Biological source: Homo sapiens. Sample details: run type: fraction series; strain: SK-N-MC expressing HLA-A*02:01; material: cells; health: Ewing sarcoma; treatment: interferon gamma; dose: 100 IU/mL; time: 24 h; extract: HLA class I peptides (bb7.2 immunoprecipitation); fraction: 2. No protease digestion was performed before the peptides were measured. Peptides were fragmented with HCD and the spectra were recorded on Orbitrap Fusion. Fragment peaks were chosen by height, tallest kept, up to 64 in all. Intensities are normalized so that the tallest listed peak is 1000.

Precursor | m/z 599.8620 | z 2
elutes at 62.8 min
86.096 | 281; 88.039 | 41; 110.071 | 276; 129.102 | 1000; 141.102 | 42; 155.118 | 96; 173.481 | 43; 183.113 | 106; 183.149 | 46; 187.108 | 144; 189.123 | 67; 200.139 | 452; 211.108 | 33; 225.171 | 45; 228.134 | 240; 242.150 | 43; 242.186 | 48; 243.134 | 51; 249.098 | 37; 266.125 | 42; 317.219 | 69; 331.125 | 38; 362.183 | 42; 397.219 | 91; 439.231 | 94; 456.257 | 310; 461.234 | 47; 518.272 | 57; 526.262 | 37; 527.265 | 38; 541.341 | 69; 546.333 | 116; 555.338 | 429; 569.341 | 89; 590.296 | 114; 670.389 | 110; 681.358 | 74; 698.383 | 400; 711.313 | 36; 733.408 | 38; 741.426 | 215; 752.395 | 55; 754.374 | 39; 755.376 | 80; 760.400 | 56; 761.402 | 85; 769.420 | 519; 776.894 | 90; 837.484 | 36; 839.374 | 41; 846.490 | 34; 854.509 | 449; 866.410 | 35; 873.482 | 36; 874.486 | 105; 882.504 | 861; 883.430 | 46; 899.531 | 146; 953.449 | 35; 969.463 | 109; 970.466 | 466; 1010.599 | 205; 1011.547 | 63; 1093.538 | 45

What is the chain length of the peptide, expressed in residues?
Number of residues: 11.

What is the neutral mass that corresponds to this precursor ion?
Using (m/z − 1.00728) × 2, the mass is 1197.709 Da.

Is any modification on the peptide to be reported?
Nope.

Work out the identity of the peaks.
* 189.123 = y2 +VA
* 317.219 = y3 +K
* 456.257 = b4
* 569.341 = b5 +L
* 698.383 = b6 +E
* 769.420 = b7 +A
* 882.504 = b8 +L
* 1010.599 = b9 +K
* 555.338 = b10++ +V
* 439.231 = b4-NH3
* 681.358 = b6-NH3
* 752.395 = b7-NH3
* 546.333 = b10-H2O++
* 670.389 = a6
* 741.426 = a7
* 854.509 = a8
* 86.096 = L/I immonium
* 88.039 = D immonium

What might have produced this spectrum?
RLADLEALKVA
Confidence in the match: very high, 99%
Likely also present: NLSQDLEHQL, 2+, precursor 598.80. Ions: b2 228.134, y3 397.219, y4 526.262, y6 754.374, y8 969.463